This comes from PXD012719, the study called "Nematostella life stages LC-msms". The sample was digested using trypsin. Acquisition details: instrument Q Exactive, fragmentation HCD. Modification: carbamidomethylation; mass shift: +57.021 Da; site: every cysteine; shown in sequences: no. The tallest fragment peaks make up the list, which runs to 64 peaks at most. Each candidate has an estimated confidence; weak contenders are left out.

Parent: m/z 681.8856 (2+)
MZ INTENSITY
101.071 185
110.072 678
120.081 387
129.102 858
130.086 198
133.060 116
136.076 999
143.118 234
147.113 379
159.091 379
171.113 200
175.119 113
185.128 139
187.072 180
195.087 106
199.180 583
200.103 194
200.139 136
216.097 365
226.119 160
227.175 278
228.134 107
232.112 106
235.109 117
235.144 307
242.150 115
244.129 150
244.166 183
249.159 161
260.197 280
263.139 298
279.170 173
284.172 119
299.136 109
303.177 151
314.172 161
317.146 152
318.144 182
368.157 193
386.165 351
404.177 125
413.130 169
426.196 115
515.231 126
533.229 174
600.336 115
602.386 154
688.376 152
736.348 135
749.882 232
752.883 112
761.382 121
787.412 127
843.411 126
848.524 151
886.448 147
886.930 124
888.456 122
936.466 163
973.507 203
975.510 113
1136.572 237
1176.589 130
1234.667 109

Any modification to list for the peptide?
Modifications to report: none.

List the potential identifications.
KDAAEFVTIQLK
How sure: firm

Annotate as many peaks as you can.
129.102 y1-H2O; 120.081 Imm-F; 147.113 y1; 260.197 y2; 130.086 y1-NH3; 101.071 Imm-Q; 226.119 b2-H2O; 602.386 y5; 848.524 y7; 244.129 b2; 761.382 b7; 975.510 b9; 1234.667 y11

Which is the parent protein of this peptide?
Vitellogenin (NEMVEDRAFT_v1g205229, A7S177), residues 1114 to 1125.

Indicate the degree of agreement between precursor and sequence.
The calculated m/z is 681.8850, so the error is +0.9 ppm.